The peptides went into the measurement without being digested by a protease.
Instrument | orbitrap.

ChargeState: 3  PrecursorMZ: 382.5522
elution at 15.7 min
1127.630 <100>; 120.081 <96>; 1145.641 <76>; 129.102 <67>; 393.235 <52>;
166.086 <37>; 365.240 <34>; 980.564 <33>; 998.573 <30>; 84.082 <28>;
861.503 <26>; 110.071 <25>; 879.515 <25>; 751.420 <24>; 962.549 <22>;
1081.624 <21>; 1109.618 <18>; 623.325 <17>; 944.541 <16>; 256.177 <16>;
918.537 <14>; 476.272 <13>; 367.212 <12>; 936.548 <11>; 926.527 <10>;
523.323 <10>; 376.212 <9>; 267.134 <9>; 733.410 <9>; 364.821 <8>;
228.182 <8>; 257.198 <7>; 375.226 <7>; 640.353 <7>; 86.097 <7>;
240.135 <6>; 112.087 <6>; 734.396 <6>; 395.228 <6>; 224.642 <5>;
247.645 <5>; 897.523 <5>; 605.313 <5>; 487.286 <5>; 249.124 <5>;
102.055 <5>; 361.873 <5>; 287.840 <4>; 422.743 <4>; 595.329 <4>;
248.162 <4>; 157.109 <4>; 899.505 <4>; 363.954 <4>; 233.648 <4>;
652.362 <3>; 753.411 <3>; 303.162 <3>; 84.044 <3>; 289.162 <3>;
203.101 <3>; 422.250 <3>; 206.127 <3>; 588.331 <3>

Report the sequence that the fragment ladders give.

Precursor m/z 382.5522 at 3+ works out to 1144.635 Da neutral mass.

Series: y; read from: C-terminus; start: water plus a proton (19.018):
y1 166.086: +147.068 = F
y2 267.134: +101.048 = T
y3 395.228: +128.094 = K
y4 523.323: +128.095 = K
y5 652.362: +129.039 = E
y6 753.411: +101.049 = T
Step from the last y ion to MH+: 392.23 = a gap (residues unknown)

We read the b series from the N-terminus, starting from a proton (1.007):
b2 256.177: +255.170 = perhaps R + V (order unknown)
b3 393.235: +137.058 = H
b5 623.325: +230.090 = perhaps E + T, or M + V (order unknown)
b6 751.420: +128.095 = K
b7 879.515: +128.095 = K
b8 980.564: +101.049 = T
Remaining mass between the last b ion and MH+ - H2O: 147.07 = F

From these steps alone: <gap 255.170>HTEKKTF.

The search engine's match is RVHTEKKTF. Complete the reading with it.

Gap 255.170 -> RV (255.170)
Its calculated mass is 1144.635 Da, and the precursor gives 1144.635.

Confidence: 0.99
Matched peaks: 166.086 y1, 267.134 y2, 395.228 y3, 523.323 y4, 652.362 y5, 753.411 y6, 256.177 b2, 393.235 b3, 247.645 b4^2, 623.325 b5, 751.420 b6, 376.212 b6^2, 879.515 b7, 980.564 b8, 249.124 y2-H2O, 120.081 b2-NH3^2, 375.226 b3-H2O, 476.272 b4-H2O, 605.313 b5-H2O, 303.162 b5-H2O^2, 733.410 b6-H2O, 734.396 b6-NH3, 367.212 b6-H2O^2, 861.503 b7-H2O, 962.549 b8-H2O, 228.182 a2, 365.240 a3, 595.329 a5, 1145.641 prec, 257.198 int. KK, 487.286 int. TEKK, 84.044 imm E-H2O, 84.082 imm K-NH3, 102.055 imm E, 110.071 imm H, 112.087 imm R-NH3